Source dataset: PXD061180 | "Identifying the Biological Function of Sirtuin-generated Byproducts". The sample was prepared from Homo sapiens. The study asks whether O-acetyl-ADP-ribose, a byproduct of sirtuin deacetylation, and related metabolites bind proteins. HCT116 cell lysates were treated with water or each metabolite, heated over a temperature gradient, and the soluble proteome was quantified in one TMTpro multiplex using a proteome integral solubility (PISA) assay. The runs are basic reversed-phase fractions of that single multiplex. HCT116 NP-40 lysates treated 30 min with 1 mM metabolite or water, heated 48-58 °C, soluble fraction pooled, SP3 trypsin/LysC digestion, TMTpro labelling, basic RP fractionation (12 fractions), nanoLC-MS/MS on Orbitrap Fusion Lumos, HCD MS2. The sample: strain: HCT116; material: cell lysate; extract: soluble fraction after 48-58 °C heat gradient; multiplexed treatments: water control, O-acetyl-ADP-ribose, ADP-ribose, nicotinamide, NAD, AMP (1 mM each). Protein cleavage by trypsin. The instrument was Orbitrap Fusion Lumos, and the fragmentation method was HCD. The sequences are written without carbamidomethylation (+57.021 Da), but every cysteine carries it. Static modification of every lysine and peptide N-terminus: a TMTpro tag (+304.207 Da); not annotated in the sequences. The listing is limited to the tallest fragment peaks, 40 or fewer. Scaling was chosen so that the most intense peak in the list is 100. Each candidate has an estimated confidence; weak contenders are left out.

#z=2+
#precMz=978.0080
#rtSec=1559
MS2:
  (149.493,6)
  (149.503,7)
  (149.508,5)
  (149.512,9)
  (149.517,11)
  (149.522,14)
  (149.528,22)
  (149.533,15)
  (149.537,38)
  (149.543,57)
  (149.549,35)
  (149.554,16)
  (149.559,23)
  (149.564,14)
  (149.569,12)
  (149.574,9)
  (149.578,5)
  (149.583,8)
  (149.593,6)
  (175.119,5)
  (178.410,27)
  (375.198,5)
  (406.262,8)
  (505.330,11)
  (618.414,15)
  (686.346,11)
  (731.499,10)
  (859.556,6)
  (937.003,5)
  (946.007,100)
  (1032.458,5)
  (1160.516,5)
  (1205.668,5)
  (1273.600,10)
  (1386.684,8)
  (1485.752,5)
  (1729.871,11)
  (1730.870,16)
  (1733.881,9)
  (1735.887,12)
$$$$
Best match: TVILQSGSDM(ox)VEAER [0.90]
Modifications: oxidation on M10 | Formula: C75[13C]7H140N20[15N]2O30S | Calculated monoisotopic mass: 1954.0002 Da | Precursor error: +0.6 ppm | Explained intensity: 35% | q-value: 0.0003 | Source protein: Complement C3 (C3, Q2UVX4) | Measured neutral mass: 1954.001 Da | Specificity: one end was not made by the enzyme
Labelled peaks: 946.007 prec-CH4SO^2+; 618.414 b3; 505.330 b2; 686.346 y6-CH4SO; 731.499 b4; 1273.600 y12-CH4SO; 406.262 b1; 1386.684 y13-CH4SO; 859.556 b5; 1160.516 y11-CH4SO; 175.119 y1; 375.198 y3; 1485.752 y14-CH4SO; 1032.458 y10-CH4SO; 1205.668 b9